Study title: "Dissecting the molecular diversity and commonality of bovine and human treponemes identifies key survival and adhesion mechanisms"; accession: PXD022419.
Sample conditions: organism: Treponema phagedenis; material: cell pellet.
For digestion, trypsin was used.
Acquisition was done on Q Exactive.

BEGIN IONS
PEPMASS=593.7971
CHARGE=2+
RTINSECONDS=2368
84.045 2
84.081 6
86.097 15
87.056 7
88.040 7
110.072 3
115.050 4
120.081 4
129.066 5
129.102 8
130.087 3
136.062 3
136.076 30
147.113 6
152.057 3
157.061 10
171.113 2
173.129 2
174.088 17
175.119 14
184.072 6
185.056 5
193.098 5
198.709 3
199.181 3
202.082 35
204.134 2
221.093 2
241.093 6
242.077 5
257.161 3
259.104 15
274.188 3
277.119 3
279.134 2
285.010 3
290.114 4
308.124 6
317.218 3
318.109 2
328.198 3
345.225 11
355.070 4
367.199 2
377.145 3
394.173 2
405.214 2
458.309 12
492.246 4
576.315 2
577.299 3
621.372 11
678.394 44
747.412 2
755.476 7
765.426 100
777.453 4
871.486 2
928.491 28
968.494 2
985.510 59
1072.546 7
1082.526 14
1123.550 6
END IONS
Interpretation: NSGYSGYIAVR
Estimated confidence: high
Modifications: none; Backbone bonds with an ion: 10 of 10; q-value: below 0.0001; Precursor neutral mass: 1185.580 Da
Interpreted peaks: 765.426 (y7), 985.510 (y9), 678.394 (y6), 202.082 (b2), 136.076 (imm(Y)), 928.491 (y8), 174.088 (a2), 259.104 (b3), 86.097 (imm(L/I)), 175.119 (y1), 458.309 (y4), 345.225 (y3), 621.372 (y5), 87.056 (a1), 1072.546 (y10), 308.124 (internal-SGY), 184.072 (b2-H2O), 241.093 (b3-H2O), 185.056 (b2-NH3), 193.098 (internal-GY-CO), 242.077 (b3-NH3), 290.114 (internal-SGY-H2O), 328.198 (y3-NH3), 274.188 (y2), 257.161 (y2-NH3), 221.093 (internal-GY), 968.494 (y9-NH3), 171.113 (internal-AV), 747.412 (y7-H2O), 405.214 (internal-GYIA)